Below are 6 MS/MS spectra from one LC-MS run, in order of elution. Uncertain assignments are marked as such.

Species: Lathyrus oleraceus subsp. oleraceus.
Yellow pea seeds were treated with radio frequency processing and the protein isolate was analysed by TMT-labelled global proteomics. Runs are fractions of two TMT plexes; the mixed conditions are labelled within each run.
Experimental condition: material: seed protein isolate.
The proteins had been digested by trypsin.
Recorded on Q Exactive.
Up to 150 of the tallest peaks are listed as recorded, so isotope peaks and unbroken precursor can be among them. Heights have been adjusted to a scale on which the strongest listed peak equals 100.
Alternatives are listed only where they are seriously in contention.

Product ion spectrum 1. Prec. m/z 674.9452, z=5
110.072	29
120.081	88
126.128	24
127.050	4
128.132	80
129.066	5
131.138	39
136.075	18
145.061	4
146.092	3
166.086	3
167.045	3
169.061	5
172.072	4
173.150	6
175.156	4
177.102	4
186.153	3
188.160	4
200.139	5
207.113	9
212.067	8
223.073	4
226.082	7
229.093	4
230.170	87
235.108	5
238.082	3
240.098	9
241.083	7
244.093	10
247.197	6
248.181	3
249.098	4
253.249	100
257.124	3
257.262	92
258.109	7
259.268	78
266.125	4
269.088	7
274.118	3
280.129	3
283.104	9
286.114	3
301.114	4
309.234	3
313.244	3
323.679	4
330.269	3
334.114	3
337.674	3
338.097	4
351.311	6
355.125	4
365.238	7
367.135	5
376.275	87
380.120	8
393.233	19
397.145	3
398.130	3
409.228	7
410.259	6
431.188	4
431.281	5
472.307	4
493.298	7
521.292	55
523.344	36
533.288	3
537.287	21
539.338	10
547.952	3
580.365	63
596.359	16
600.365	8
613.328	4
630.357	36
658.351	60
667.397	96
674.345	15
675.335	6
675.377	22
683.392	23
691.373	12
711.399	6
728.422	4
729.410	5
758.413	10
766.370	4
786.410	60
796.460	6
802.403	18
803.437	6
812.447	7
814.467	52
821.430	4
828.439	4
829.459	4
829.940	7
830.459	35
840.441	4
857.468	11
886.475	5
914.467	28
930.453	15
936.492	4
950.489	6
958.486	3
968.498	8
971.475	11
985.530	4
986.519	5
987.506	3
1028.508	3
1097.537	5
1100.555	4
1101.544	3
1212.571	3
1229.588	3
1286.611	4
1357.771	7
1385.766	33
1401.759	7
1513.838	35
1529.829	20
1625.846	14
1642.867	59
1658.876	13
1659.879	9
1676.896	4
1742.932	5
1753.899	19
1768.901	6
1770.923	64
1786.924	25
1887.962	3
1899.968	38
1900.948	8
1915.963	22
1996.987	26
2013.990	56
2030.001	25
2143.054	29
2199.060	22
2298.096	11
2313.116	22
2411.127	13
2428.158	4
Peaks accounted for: nothing assigned
Suggested sequence: unassigned
Observed mass: 3369.690 Da

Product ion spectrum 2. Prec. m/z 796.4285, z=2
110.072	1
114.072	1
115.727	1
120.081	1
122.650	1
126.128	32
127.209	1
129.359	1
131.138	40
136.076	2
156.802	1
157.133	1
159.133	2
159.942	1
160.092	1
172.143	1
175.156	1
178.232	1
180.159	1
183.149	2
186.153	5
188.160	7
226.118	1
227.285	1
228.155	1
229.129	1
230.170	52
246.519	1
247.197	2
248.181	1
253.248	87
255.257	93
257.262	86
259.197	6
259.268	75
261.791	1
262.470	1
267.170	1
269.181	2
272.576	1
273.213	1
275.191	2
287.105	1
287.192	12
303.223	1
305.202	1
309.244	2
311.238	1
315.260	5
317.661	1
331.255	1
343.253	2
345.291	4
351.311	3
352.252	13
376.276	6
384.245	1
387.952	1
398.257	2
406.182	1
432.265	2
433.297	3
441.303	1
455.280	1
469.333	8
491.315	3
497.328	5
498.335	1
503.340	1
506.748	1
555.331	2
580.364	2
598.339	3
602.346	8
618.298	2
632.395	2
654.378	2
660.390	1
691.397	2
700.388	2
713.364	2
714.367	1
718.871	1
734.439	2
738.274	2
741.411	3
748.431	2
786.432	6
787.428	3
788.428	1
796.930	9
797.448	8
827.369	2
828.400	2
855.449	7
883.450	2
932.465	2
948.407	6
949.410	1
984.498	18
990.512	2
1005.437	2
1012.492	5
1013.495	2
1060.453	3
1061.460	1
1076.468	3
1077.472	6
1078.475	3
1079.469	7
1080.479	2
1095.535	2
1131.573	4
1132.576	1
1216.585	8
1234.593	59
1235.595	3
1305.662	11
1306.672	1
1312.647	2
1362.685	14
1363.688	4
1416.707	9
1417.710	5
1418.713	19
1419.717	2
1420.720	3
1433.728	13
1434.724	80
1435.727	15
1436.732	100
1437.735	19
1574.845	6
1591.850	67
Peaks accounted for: 1591.850 precursor; 230.170 intact tag; 131.138 reporter ion; 126.128 reporter ion; 984.498 a7; 287.192 b1; 1305.662 y9; 469.333 a3; 1216.585 b9; 376.276 y1; 259.197 a1; 497.328 b3; 1012.492 b7; 433.297 y2; 1095.535 y7; 632.395 a4; 1013.495 b7 M+1; 580.364 y3; 136.076 Imm-Y; 932.465 y6; 828.400 y5-NH3; 660.390 b4; 120.081 Imm-F; 384.245 b2; 498.335 b3 M+1; 1306.672 y9 M+1
Suggested sequence: (tmt)-GPIYSNEFGK(tmt) with a sodium ion in place of a proton (+21.982 Da) (unlocalised), probability 40%
Observed mass: 1590.842 Da

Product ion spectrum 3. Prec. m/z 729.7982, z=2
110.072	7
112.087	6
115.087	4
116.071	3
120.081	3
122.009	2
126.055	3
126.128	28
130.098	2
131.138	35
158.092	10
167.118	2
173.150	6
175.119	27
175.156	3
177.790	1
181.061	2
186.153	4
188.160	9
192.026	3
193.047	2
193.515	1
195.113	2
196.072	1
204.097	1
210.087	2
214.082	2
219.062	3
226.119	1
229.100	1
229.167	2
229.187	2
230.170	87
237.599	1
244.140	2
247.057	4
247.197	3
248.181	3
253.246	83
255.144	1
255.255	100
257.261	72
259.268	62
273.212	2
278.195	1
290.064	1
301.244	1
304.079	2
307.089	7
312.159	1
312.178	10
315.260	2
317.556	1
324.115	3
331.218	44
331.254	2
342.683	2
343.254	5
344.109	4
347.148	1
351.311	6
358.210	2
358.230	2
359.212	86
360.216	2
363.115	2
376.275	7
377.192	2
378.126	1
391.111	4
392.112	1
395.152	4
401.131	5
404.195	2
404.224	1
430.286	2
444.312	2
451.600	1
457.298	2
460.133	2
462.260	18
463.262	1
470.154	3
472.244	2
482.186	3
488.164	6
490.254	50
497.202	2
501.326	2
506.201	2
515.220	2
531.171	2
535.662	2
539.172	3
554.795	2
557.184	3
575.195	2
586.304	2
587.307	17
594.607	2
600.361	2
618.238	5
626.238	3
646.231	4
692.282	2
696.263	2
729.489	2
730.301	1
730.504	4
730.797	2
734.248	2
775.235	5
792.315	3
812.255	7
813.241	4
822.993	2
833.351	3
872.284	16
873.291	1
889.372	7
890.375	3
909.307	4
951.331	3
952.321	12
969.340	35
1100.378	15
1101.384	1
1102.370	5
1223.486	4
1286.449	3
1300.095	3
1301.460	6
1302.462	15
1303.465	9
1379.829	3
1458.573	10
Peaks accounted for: 230.170 intact tag; 359.212 b1; 490.254 b2; 331.218 a1; 969.340 y9; 131.138 reporter ion; 126.128 reporter ion; 175.119 y1; 462.260 a2; 587.307 b3; 872.284 y8; 1100.378 y10; 952.321 y9-NH3; 158.092 y1-NH3; 307.089 y2-NH3; 112.087 Imm-R-NH3; 488.164 int. PPC[+45.9877]GS; 401.131 int. PPC[+45.9877]G; 775.235 y7; 395.152 y3; 344.109 int. PPC[+45.9877]; 391.111 int. PC[+45.9877]GS; 951.331 y9-H2O; 626.238 y6; 482.186 y4; 833.351 b5; 324.115 y2; 360.216 b1 M+1; 304.079 int. PC[+45.9877]G; 575.195 int. PPC[+45.9877]GSS; 472.244 b2-H2O; 378.126 y3-NH3; 463.262 a2 M+1; 873.291 y8 M+1; 392.112 int. PC[+45.9877]GS M+1; 1101.384 y10 M+1
Suggested sequence: [+229.1629]-EMPPC[+45.9877]GSSAC[+45.9877]R, probability 90%
Observed mass: 1457.582 Da

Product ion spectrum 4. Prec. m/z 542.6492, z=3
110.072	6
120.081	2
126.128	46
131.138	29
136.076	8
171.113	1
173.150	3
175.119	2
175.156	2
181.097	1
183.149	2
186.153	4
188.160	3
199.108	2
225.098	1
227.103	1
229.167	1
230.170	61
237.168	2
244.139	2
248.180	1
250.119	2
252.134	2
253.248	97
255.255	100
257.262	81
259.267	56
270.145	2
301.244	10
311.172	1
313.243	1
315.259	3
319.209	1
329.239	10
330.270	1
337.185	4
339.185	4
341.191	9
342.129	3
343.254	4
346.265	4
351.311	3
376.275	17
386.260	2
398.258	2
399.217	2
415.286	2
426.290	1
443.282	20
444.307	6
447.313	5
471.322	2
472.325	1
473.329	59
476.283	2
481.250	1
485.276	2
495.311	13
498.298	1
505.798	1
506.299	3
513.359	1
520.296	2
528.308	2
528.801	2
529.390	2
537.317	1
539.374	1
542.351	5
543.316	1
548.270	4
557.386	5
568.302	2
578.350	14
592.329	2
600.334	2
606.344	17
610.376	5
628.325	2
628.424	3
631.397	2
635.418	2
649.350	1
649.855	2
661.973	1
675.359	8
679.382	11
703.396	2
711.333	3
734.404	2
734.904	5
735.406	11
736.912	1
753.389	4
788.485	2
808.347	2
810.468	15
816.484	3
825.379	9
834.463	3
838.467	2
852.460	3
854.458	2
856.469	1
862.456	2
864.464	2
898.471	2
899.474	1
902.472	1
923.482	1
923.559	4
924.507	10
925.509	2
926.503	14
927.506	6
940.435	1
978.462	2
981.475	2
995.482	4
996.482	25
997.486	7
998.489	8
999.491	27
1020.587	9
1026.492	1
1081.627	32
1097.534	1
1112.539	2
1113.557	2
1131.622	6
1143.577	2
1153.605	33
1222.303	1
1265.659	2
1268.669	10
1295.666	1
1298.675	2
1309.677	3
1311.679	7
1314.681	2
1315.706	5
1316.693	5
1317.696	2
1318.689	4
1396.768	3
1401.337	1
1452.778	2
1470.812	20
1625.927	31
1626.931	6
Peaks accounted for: 230.170 intact tag; 473.329 y2; 126.128 reporter ion; 1153.605 b8; 1625.927 precursor; 131.138 reporter ion; 443.282 b2; 606.344 b3; 376.275 y1; 578.350 a3; 329.239 b1; 301.244 a1; 1020.587 y7; 136.076 Imm-Y; 1626.931 precursor M+1; 548.270 int. PIISD(na); 816.484 b5; 415.286 a2; 592.329 y8(2+); 703.396 b4; 788.485 a5; 237.168 y2(2+); 649.350 y9(2+)
Suggested sequence: (tmt)-VNYPIISDPK(tmt) with a sodium ion in place of a proton (+21.982 Da); the site is not settled, probability 90%
Taxon: Pisum sativum
Observed mass: 1624.926 Da

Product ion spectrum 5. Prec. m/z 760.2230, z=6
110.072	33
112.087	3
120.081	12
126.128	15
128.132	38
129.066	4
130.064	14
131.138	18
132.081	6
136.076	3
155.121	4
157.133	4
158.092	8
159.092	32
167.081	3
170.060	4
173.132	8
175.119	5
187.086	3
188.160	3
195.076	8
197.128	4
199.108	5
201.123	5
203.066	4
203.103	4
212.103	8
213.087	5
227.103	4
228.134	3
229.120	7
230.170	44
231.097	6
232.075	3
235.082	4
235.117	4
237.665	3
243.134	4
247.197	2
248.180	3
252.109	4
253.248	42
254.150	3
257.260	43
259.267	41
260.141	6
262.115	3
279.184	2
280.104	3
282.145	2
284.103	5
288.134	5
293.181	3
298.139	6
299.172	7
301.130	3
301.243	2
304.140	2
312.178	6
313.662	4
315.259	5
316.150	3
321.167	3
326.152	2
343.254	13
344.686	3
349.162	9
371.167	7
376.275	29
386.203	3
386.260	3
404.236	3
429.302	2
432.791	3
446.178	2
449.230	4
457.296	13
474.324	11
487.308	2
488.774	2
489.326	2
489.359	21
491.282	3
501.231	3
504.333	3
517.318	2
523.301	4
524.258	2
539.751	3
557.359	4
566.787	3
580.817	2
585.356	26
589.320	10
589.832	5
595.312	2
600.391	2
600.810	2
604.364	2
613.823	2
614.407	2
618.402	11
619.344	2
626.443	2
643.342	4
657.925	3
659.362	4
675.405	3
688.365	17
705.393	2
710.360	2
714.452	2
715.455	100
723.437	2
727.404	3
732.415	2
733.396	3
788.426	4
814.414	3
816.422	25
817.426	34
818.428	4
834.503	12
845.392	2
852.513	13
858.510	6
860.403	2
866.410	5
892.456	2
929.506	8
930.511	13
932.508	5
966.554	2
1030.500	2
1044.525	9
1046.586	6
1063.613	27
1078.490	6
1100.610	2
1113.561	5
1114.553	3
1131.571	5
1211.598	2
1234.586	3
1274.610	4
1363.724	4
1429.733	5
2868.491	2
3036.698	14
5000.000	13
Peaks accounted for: 715.455 y4; 230.170 intact tag; 128.132 reporter ion; 110.072 Imm-H; 159.092 Imm-W; 376.275 y1; 1063.613 y7; 585.356 b3; 816.422 b5; 489.359 y2; 131.138 reporter ion; 688.365 b4; 126.128 reporter ion; 457.296 b2; 343.254 b1; 852.513 y5; 834.503 y5-H2O; 618.402 y3; 1044.525 b7; 349.162 int. PNH; 929.506 b6; 212.103 int. NP; 299.172 int. INA; 298.139 int. LDS-H2O; 231.097 int. TE; 1046.586 y7-NH3; 260.141 int. TW-CO; 315.259 a1; 1131.571 b8; 1113.561 b8-H2O; 201.123 int. SI; 1429.733 b11; 213.087 int. PD; 288.134 int. TW; 199.108 int. EP-CO; 203.103 int. TE-CO; 788.426 a5; 235.117 int. HP; 252.109 int. NH; 557.359 a3; 523.301 y7-H2O(2+); 1363.724 y9; 227.103 int. EP; 203.066 int. DS; 243.134 int. LE; 129.066 int. AG; 228.134 int. IN; 316.150 int. LDS; 232.075 int. QC; 386.203 int. SINA; 301.130 int. WN; 112.087 Imm-R-NH3; 580.817 y8-NH3(2+); 600.391 y3-H2O; 966.554 y6; 429.302 a2
Suggested sequence: [+229.1629]-LNQCQLDSINALEPDHRVESEAGLTETWNPNHPELK[+229.1629], probability 90%
Observed mass: 4555.294 Da

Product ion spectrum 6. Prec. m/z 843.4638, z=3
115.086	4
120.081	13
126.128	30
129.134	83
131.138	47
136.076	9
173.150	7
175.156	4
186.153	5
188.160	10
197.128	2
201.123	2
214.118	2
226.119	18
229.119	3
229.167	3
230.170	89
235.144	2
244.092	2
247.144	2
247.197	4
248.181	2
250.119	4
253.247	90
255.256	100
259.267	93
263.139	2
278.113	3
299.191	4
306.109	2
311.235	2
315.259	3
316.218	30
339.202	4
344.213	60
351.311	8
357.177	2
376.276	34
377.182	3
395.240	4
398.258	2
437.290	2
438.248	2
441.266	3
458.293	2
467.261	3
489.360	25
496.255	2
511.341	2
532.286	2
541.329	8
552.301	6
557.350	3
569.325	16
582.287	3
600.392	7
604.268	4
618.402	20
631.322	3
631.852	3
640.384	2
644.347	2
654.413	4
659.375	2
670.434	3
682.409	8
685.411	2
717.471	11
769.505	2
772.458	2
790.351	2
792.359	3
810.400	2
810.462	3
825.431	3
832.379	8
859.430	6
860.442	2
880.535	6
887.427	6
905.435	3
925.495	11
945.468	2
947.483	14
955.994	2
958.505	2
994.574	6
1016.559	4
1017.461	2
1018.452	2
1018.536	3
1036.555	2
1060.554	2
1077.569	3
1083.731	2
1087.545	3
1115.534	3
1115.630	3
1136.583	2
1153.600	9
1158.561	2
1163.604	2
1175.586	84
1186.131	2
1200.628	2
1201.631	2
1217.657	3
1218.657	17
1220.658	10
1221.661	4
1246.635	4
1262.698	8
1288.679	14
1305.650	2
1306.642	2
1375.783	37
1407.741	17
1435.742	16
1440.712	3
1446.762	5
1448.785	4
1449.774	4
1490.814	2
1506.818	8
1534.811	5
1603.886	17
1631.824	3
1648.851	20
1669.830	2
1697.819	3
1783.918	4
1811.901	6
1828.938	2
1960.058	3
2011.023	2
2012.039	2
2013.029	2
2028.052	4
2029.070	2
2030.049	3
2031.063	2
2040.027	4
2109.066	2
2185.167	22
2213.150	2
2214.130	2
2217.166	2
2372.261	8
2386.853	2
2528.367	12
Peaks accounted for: nothing assigned
Suggested sequence: not identified
Observed mass: 2527.370 Da